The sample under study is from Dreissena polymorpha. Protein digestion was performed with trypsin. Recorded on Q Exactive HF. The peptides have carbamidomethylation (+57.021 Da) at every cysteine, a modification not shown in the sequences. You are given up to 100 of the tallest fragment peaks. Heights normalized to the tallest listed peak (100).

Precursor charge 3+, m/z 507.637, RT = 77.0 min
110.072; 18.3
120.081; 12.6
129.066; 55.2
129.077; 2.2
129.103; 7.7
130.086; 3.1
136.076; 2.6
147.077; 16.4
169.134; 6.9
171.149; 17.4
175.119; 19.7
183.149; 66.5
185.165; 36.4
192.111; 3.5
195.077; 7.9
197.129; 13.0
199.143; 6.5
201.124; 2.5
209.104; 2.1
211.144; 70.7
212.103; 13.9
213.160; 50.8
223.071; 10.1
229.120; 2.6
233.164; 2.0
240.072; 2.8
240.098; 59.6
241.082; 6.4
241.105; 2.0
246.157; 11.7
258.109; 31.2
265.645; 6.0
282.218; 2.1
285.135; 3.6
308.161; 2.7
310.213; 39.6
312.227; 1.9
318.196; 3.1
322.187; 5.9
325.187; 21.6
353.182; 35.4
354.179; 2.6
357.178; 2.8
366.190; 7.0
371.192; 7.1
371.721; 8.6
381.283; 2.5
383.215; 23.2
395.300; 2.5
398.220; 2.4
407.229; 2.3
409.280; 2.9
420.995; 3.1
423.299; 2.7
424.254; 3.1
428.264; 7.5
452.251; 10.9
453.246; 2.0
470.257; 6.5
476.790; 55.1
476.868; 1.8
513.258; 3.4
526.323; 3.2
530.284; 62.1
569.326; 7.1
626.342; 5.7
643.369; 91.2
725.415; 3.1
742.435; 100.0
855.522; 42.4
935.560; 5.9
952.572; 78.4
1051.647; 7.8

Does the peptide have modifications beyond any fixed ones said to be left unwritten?
None.

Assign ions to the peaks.
- 110.072: Imm-H
- 120.081: Imm-F
- 169.134: int. VP-CO
- 171.149: int. VV-CO
- 175.119: y1+
- 183.149: int. PL-CO
- 185.165: int. IV-CO
- 192.111: y3++
- 197.129: int. VP
- 199.143: int. VV
- 209.104: int. HA
- 211.144: int. PL
- 213.160: int. IV
- 240.098: b2-H2O+
- 241.082: b2-NH3+
- 246.157: y2+
- 258.109: b2+
- 265.645: y4++
- 285.135: int. FH
- 310.213: int. VPL
- 312.227: int. IVV
- 322.187: y5++
- 353.182: b3-H2O+
- 366.190: y3-NH3+
- 371.192: b3+
- 371.721: y6++
- 383.215: y3+
- 398.220: int. IFH
- 409.280: int. IVVP
- 423.299: int. PLVI
- 428.264: y7++
- 452.251: b4-H2O+
- 470.257: b4+
- 476.790: y8++
- 513.258: y4-NH3+
- 526.323: y9++
- 530.284: y4+
- 569.326: b5+
- 626.342: y5-NH3+
- 643.369: y5+
- 725.415: y6-NH3+
- 742.435: y6+
- 855.522: y7+
- 952.572: y8+
- 1051.647: y9+

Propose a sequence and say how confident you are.
EQIVVPLVIFHAR, probability 99%